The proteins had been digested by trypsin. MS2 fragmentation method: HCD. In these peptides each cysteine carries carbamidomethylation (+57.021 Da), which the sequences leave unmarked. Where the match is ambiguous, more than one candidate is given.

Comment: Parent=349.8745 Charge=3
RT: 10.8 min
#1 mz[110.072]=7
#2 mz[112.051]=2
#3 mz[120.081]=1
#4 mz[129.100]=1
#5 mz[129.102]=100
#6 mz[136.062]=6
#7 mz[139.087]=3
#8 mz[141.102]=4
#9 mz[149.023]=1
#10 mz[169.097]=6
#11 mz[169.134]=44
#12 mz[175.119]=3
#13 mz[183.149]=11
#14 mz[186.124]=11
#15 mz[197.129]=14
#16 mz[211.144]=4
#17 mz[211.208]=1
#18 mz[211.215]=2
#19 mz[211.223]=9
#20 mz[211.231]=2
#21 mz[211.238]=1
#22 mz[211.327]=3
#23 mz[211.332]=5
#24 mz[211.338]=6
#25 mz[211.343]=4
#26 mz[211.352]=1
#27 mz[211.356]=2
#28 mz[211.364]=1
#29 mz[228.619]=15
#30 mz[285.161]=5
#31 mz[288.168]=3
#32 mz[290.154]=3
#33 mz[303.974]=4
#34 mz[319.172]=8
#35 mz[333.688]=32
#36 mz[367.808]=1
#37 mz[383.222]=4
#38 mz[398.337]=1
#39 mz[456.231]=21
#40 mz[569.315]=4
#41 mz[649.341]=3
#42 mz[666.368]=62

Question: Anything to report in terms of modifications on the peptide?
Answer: No reportable modification.

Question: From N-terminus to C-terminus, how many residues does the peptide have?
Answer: 10 residues.

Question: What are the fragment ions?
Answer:
* 175.119 = y1+
* 319.172 = y3+
* 456.231 = y4+
* 228.619 = y4++
* 569.315 = y5+
* 285.161 = y5++
* 666.368 = y6+
* 333.688 = y6++
* 383.222 = y7++
* 288.168 = y8+++
* 186.124 = b2+
* 649.341 = y6-NH3+
* 169.097 = b2-NH3+
* 169.134 = internal PV-CO
* 183.149 = internal PI-CO
* 197.129 = internal PV
* 211.144 = internal PI
* 110.072 = imm(H)

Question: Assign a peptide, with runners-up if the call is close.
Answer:
#1 GKPVPIHGSR | 0.99